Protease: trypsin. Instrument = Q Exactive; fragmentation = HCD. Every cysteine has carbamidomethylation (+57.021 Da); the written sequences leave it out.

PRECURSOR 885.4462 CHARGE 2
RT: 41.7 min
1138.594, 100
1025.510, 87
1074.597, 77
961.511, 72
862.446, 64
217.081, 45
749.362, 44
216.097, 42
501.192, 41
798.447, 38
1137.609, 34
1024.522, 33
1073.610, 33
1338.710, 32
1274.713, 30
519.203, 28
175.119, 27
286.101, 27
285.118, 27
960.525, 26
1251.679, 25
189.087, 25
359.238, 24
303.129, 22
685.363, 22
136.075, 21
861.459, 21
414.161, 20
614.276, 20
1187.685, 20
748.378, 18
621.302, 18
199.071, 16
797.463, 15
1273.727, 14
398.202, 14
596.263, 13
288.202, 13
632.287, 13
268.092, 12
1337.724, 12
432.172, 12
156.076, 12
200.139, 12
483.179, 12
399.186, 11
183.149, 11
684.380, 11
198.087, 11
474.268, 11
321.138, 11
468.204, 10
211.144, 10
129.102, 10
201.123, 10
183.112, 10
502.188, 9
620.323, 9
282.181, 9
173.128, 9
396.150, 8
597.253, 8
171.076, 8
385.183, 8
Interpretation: DTSQSILYLQM[+15.9949]N[+0.9840]ALR, probability 0.99
Mods: oxidation on M11 and deamidation on N12 | Formula: C75H124N20O27S | Calculated monoisotopic mass: 1768.8666 Da | Precursor error: +6.4 ppm | Explained intensity: 73% | Neutral mass: 1768.878 Da | Residues whose order the peaks leave open: D1-T2, S3-Q4
Peak identities:
  136.075 immonium Y
  173.128 int SI-CO
  175.119 y1
  183.112 int SI-H2O
  189.087 a2
  198.087 int SQ-H2O
  199.071 b2-H2O
  201.123 int SI
  216.097 int SQ
  217.081 b2
  285.118 int SQS-H2O
  286.101 b3-H2O
  288.202 y2
  303.129 int SQS
  359.238 y3
  414.161 b4-H2O
  432.172 b4
  474.268 y4
  501.192 b5-H2O
  519.203 b5
  614.276 b6-H2O
  621.302 y5
  632.287 b6
  685.363 y6-CH4SO
  749.362 y6
  798.447 y7-CH4SO
  862.446 y7
  961.511 y8-CH4SO
  1025.510 y8
  1074.597 y9-CH4SO
  1138.594 y9
  1187.685 y10-CH4SO
  1251.679 y10
  1274.713 y11-CH4SO
  1338.710 y11